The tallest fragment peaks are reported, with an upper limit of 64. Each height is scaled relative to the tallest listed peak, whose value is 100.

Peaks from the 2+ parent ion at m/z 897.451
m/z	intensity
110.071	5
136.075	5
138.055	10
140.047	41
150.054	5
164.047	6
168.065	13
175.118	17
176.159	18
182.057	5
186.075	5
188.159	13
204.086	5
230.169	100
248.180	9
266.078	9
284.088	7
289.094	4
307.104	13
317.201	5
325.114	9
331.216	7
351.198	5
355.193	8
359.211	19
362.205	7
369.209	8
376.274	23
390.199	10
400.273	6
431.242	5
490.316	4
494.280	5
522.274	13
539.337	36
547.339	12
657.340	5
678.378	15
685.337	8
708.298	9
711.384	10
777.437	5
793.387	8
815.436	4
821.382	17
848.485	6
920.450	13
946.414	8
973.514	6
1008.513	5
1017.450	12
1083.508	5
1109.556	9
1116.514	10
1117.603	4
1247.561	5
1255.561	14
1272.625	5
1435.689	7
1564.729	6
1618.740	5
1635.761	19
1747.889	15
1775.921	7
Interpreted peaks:
  376.274 y1 +K(+229.16)
  539.337 y2 +Y
  711.384 y4 +GD
  973.514 y6 +VY
  390.199 b1 +(+229.16)-C(+57.02)
  708.298 b4 +TC(+57.02)G
  821.382 b5 +L
  920.450 b6 +V
  1083.508 b7 +Y
  1255.561 b9 +GD
  362.205 a1
  793.387 a5
  136.075 immonium Y
  230.169 whole tag
Candidates:
1. (+229.16)-C(+57.02)TC(+57.02)GLVYGDYK(+229.16) (high, 99%)
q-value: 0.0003 | Protein: Uncharacterized protein (NEMVEDRAFT_v1g202841, A7RVQ6) | Residues: 259-269 | Order not shown by the fragments: T2-G4, G8-D9

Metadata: Sample organism: Nematostella vectensis. Digestion: trypsin. Mass spectrometer: Q Exactive.